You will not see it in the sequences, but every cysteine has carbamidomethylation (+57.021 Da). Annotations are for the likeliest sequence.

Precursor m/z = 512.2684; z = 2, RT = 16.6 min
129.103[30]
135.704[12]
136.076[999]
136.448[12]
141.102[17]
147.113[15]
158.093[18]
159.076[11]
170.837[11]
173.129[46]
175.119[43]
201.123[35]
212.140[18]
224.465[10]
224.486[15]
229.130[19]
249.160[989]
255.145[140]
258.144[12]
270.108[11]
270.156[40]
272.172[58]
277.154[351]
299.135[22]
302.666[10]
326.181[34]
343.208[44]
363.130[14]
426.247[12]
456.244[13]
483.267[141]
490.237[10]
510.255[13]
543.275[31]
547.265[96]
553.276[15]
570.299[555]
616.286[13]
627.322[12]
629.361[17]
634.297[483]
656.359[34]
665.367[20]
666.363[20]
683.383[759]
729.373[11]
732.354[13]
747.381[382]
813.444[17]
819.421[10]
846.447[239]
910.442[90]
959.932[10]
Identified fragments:
136.076 Y immonium
249.160 a2
683.383 y7-64
570.299 y6-64
634.297 y6
747.381 y7
277.154 b2
846.447 y8-64
483.267 y5-64
255.145 y2-17
547.265 y5
910.442 y8
272.172 y2
173.129 internal IS-28
343.208 y3
175.119 y1
201.123 internal IS
326.181 y3-17
158.093 y1-17
363.130 internal SGM(+15.99)A
616.286 y6-18
258.144 internal ISG
426.247 y4-64
729.373 y7-18
Best match: IYISGM(+15.99)APR
Assignment confidence: confident
Modified residues: oxidation on M6; Molecular formula: C45H74N12O13S; Monoisotopic mass: 1022.5219 Da; Matched intensity: 92%; Bond coverage: 7 of 8; From protein: Vitronectin (VTN, P04004); Location: 354-362; Precursor neutral mass: 1022.522 Da; Stretches of unproven order: G5-M6

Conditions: The sample originates from Homo sapiens. Recorded for this sample: material: serum; clinical group: HLA-conferred type 1 diabetes risk; time: time of delivery. The protease here was trypsin. Acquisition: HCD on Q Exactive HF.